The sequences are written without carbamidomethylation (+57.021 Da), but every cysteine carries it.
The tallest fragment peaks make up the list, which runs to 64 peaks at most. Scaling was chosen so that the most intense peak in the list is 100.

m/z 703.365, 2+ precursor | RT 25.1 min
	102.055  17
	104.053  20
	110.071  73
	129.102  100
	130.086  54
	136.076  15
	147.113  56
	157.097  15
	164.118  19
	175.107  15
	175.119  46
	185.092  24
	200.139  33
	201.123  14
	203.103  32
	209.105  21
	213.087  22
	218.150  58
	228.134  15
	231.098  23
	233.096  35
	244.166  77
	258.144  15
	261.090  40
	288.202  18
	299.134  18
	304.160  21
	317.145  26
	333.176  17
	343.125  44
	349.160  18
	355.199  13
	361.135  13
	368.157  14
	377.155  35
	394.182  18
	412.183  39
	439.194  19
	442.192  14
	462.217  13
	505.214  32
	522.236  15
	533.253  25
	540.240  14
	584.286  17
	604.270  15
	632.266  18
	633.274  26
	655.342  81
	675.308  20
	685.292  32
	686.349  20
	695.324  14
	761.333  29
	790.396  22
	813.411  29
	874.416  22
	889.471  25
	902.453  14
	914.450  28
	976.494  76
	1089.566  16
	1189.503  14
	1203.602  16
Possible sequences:
* TTNLSVEEQKEK	secure, 99%
Elemental formula: C58H100N16O24 | Calculated mass: 1404.7096 Da | Explained intensity: 29% | Backbone bonds with an ion: 7 of 11 | From protein: Polypeptide N-acetylgalactosaminyltransferase 3 (GALNT3, Q14435) | Neutral mass: 1404.715 Da | Residues whose order the peaks leave open: Q9-E11
Ion assignments: y1 +K 147.113, y6 790.396, y7 +V 889.471, y8 +S 976.494, y9 +L 1089.566, b2 +TT 203.103, b3 +N 317.145, b8 874.416, y1-H2O 129.102, y1-NH3 130.086, y2-H2O 258.144, b2-H2O 185.092, b3-H2O 299.134, a2 175.107, E immonium 102.055

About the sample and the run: Taxon: Homo sapiens. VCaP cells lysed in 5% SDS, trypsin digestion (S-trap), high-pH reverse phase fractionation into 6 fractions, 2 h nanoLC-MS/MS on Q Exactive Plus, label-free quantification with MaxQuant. Digestion protease: trypsin. Fragmentation: HCD; instrument: Q Exactive Plus.